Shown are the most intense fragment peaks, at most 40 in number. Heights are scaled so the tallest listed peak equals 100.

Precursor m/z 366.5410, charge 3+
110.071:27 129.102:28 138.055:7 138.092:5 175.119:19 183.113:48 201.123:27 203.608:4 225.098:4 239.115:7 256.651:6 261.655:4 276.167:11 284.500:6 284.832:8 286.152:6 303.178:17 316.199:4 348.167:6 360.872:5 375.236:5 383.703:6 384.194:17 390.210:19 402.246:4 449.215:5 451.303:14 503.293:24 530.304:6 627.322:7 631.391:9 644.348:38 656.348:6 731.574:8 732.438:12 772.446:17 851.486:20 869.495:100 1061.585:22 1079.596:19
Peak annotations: 110.071 Imm-H; 175.119 y1; 201.123 a2; 239.115 internal-HT; 276.167 y2; 316.199 y5 2+; 348.167 b3-H2O; 390.210 y3; 449.215 b4-H2O; 503.293 y4; 631.391 y5; 732.438 y6; 851.486 y7-H2O; 869.495 y7
Putative IDs:
1) EVHTKINTR 99%
Modifications: none; Monoisotopic mass: 1096.5989 Da; Error: +2.1 ppm; Intensity explained: 48%; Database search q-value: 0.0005; Protein match: Histone-lysine N-methyltransferase NSD3 (NSD3, Q9BZ95); Residues: 295-303; Species: Homo sapiens; Neutral mass: 1096.601 Da

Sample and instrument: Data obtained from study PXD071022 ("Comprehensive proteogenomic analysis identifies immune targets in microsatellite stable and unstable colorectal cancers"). The sample was prepared from Homo sapiens. The sample: material: primary tumor tissue (colon); clinical group: colorectal adenocarcinoma; extract: HLA class I peptides (W6/32 immunoprecipitation). Protease treatment was omitted before the peptides were measured. These spectra were measured on Orbitrap Ascend.